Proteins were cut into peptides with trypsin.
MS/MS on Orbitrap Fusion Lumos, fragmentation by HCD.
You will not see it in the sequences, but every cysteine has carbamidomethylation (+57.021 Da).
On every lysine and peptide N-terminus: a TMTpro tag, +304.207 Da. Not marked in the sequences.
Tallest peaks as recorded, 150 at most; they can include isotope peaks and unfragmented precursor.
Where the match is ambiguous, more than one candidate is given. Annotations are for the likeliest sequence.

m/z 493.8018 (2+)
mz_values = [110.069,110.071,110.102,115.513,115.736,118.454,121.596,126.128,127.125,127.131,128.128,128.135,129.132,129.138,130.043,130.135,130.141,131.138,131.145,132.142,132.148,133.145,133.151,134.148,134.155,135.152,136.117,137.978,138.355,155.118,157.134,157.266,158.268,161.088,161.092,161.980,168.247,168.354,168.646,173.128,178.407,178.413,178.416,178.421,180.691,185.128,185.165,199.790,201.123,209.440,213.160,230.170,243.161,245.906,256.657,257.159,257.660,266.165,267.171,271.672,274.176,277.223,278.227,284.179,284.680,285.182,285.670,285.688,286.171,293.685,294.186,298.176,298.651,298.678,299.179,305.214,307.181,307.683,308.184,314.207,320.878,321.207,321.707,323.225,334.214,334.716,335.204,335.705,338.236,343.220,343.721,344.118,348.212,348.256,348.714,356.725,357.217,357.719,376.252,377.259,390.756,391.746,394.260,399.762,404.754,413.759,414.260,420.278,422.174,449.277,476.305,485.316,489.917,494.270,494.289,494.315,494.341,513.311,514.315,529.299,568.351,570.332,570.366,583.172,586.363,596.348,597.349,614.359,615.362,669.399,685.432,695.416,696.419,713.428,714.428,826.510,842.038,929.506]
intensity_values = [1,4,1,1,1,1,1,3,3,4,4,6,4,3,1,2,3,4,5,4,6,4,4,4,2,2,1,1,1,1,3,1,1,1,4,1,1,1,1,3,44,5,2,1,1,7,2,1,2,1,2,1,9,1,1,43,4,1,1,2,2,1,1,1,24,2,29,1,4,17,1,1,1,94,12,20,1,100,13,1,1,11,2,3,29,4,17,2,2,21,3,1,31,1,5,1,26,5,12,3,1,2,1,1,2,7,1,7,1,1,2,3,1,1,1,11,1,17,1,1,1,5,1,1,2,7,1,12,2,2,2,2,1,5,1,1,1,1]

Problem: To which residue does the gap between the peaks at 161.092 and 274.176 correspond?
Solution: Observed difference: 113.084. Matching residue: leucine or isoleucine (L/I). Residue mass: 113.084.

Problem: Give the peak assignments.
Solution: y2 (161.092); y3 (274.176); b1 (376.252); b2 (513.311); b3 (614.359); b4 (713.428); b4(2+) (357.217); b5 (826.510); b5(2+) (413.759); b6(2+) (449.277); b3-18 (596.348); b4-18 (695.416); b4-18(2+) (348.212); b5-18(2+) (404.754); a1 (348.256); a2 (485.316); a3 (586.363); a4 (685.432); int TVL (314.207); H immonium (110.071); cleaved tag (305.214); reporter (126.128); reporter (127.125); reporter (127.131); reporter (128.128); reporter (128.135); reporter (129.132); reporter (129.138); reporter (130.135); reporter (130.141); reporter (131.138); reporter (131.145); reporter (132.142); reporter (132.148); reporter (133.145); reporter (133.151); reporter (134.148); reporter (134.155); reporter (135.152); b4-18(2+) iso1 (348.714); b4(2+) iso1 (357.719); b1 iso1 (377.259); b5(2+) iso1 (414.260); b2 iso1 (514.315); b3-18 iso1 (597.349); b3 iso1 (615.362); b4-18 iso1 (696.419); b4 iso1 (714.428)

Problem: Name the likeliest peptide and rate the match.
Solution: AHTVLAA, fairly confident, 95%

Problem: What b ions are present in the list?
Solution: b1, b2, b3, b4, b5 and b6.

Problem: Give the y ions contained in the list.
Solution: y2 and y3.